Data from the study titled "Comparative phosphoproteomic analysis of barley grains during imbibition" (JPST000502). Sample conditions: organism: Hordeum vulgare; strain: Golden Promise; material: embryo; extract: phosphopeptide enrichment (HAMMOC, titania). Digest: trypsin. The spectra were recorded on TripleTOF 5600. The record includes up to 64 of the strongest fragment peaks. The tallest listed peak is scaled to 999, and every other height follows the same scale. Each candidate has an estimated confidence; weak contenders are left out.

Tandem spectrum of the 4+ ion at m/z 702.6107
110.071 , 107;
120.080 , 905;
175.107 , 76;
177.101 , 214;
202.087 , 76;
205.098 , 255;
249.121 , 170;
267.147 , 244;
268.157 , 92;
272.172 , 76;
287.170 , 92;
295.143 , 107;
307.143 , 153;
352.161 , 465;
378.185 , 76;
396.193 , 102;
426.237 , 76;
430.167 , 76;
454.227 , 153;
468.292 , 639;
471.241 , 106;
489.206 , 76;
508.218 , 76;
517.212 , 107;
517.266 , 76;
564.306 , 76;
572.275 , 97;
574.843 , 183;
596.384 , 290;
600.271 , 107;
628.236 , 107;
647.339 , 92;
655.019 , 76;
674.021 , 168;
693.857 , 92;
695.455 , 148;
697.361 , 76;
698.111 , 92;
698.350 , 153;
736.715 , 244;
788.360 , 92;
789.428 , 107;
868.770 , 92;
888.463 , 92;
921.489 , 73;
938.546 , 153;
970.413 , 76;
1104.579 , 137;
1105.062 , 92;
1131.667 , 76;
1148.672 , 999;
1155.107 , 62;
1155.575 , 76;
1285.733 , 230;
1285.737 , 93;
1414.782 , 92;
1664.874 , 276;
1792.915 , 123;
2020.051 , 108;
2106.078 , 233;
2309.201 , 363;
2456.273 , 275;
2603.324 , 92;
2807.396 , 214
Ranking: {"GFFFTTSGGLQSYEHPLNEVKPVPR": "high"}
Mods: none; Calculated monoisotopic mass: 2806.4079 Da; Precursor mass error: +2.1 ppm; Bond coverage: 17 of 24; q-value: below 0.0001; Order taken from the database: G1-F2, T6-S7, G9-L10, P16-L17, N18-E19, P22-V23, P24-R25
Explained peaks:
110.071 , 107 imm(H);
120.080 , 905 imm(F);
175.107 , 76 ?;
177.101 , 214 a(2);
202.087 , 76 ?;
205.098 , 255 b(2);
249.121 , 170 internal FT;
267.147 , 244 internal FF-CO;
268.157 , 92 ?;
272.172 , 76 y(2);
287.170 , 92 ?;
295.143 , 107 internal FF;
307.143 , 153 ?;
352.161 , 465 b(3);
378.185 , 76 ?;
396.193 , 102 internal FFT;
426.237 , 76 ?;
430.167 , 76 ?;
454.227 , 153 internal PLNE;
468.292 , 639 y(4);
471.241 , 106 ?;
489.206 , 76 ?;
508.218 , 76 ?;
517.212 , 107 ?;
517.266 , 76 ?;
564.306 , 76 ?;
572.275 , 97 ?;
574.843 , 183 y(10)++;
596.384 , 290 y(5);
600.271 , 107 b(5);
628.236 , 107 ?;
647.339 , 92 ?;
655.019 , 76 y(17)+++;
674.021 , 168 y(18)+++;
693.857 , 92 ?;
695.455 , 148 y(6);
697.361 , 76 ?;
698.111 , 92 precursor-H2O++++;
698.350 , 153 precursor-NH3++++;
736.715 , 244 y(20)+++;
788.360 , 92 b(7);
789.428 , 107 y(13)++;
868.770 , 92 ?;
888.463 , 92 y(15)-NH3++;
921.489 , 73 ?;
938.546 , 153 y(8);
970.413 , 76 ?;
1104.579 , 137 y(20)++;
1105.062 , 92 ?;
1131.667 , 76 y(10)-NH3;
1148.672 , 999 y(10);
1155.107 , 62 y(21)++;
1155.575 , 76 ?;
1285.733 , 230 ?;
1285.737 , 93 y(11);
1414.782 , 92 y(12);
1664.874 , 276 y(14);
1792.915 , 123 y(15);
2020.051 , 108 y(18);
2106.078 , 233 ?;
2309.201 , 363 y(21);
2456.273 , 275 y(22);
2603.324 , 92 y(23);
2807.396 , 214 ?